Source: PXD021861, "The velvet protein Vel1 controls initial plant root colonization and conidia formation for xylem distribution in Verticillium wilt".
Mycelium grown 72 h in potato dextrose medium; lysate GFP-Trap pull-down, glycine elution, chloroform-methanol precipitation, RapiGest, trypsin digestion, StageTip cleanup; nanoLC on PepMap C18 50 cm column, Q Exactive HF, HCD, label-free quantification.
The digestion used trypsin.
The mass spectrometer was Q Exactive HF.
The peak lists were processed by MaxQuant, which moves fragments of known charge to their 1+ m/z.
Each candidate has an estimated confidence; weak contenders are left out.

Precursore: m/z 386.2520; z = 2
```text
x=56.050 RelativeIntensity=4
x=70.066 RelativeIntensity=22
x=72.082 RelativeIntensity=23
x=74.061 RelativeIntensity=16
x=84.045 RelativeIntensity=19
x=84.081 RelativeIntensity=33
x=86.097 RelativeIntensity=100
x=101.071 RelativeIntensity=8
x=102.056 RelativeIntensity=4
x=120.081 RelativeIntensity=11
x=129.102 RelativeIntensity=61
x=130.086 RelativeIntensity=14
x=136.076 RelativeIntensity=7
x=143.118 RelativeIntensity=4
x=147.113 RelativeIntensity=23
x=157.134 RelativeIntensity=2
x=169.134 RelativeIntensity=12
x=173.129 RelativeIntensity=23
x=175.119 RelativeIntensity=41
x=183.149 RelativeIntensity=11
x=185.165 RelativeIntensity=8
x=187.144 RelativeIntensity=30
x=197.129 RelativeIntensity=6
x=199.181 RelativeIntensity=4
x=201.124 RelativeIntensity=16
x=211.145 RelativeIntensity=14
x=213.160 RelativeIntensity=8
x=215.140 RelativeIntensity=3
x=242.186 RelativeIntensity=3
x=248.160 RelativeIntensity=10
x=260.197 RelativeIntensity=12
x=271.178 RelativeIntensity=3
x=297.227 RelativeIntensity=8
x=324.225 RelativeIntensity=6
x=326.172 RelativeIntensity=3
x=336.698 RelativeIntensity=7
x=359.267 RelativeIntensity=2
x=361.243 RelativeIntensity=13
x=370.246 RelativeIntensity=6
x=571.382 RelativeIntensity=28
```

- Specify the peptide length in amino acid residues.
  Residue count: 7.

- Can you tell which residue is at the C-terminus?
  It is lysine (K).

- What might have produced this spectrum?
  ISPILTK 0.90

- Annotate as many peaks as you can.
  y1+ = 147.113, y2+ = 248.160, y3+ = 361.243, y5+ = 571.382, b2+ = 201.124, y1-H2O+ = 129.102, y1-NH3+ = 130.086, a2+ = 173.129, immonium P = 70.066, immonium T = 74.061, immonium K-NH3 = 84.081, immonium L/I = 86.097

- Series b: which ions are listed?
  b2.

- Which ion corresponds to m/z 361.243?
  m/z 361.243, ion y3+, the last 3 residues (LTK), charge 1+.

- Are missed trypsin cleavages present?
  None.